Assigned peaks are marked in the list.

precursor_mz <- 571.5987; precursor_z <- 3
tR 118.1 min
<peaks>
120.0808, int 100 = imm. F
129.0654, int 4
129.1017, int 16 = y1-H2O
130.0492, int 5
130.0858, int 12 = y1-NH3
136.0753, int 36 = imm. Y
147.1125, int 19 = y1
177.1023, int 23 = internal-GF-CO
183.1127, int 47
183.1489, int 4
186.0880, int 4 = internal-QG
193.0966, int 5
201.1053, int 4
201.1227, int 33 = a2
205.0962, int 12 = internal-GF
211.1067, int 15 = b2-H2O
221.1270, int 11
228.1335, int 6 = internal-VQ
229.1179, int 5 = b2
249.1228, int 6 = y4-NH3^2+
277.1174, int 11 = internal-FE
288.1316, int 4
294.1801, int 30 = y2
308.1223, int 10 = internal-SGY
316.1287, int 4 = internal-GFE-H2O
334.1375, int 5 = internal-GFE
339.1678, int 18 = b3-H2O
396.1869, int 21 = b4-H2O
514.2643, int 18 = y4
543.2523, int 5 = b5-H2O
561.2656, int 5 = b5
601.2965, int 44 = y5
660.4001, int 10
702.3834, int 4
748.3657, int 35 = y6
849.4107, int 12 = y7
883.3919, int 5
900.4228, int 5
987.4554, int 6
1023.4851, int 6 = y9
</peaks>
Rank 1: EVQGFESSTFSGYFK
Confidence in the match: almost certain
Not ruled out: nothing close
Mods: none
Chemical formula: C79H109N17O26
Monoisotopic mass: 1711.7730 Da
Precursor mass error: +0.8 ppm
Backbone bonds with an ion: 9 of 14
Protein: Gelsolin (Gsn, P13020)
Species: Mus musculus
Observed mass: 1711.774 Da
Residues the ladder does not order: E1-V2, Q3-F5, G12-Y13

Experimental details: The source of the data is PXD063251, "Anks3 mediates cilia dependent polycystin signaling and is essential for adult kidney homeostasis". Sample origin: Mus musculus. The sample: strain: Pkd1 flox/flox; Pax8rtTA; TetOCre; material: primary kidney cell culture; extract: anti-Anks3 immunoprecipitate, 75 kDa gel band. Digest: trypsin. Note that the instrument was Q Exactive Plus.